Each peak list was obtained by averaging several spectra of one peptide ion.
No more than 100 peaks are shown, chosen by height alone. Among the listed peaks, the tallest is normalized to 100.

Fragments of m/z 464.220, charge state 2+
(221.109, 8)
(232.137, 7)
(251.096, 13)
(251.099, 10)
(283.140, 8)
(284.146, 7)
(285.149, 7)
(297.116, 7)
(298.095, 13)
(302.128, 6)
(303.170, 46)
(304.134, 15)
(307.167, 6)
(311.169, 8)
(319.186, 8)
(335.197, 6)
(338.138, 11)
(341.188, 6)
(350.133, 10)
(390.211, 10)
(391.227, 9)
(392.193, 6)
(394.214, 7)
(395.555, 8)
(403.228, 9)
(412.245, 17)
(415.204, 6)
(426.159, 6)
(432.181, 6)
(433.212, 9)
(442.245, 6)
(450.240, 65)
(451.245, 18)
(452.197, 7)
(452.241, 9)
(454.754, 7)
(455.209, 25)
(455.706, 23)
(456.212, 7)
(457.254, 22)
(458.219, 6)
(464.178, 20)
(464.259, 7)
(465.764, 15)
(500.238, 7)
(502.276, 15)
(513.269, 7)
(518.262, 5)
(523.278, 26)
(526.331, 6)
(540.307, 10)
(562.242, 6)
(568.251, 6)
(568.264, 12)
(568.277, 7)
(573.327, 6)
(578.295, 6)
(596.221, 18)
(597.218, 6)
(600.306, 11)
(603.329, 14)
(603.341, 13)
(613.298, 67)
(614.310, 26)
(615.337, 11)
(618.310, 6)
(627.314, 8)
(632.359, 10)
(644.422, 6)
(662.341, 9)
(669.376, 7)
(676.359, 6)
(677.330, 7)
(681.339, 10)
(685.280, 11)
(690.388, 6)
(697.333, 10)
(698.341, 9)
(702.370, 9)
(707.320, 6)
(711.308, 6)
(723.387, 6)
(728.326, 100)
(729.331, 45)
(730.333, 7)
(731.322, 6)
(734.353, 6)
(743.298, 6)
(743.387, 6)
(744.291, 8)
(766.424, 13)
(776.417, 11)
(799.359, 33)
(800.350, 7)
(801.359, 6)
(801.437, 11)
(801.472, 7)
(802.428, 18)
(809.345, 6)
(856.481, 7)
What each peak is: y_2 +GR (232.137); y_3 +A (303.170); y_4 +F (450.240); y_5 +Y (613.298); y_6 +D (728.326); y_7 +A (799.359); y_4-NH3 (433.212); y_6-NH3 (711.308); b_3-H2O (297.116); b_3-NH3 (298.095); precursor-H2O++ (455.209); internal ADY (350.133); internal DYF (426.159); y_4 isotope (451.245); y_4 2nd isotope (452.241); precursor-H2O++ isotope (455.706); precursor-H2O++ 2nd isotope (456.212); y_5 isotope (614.310); y_6 isotope (729.331); y_6 2nd isotope (730.333); y_7 isotope (800.350); y_7 2nd isotope (801.359)
Top hit: QADYFAGR - 99%
Modifications: none
Elemental formula: C41H58N12O13
Theoretical neutral mass: 926.4246 Da
Explained intensity: 43%
Backbone bonds with an ion: 6 of 7

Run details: The origin of the sample is Zea mays. The method of fragmentation was CID.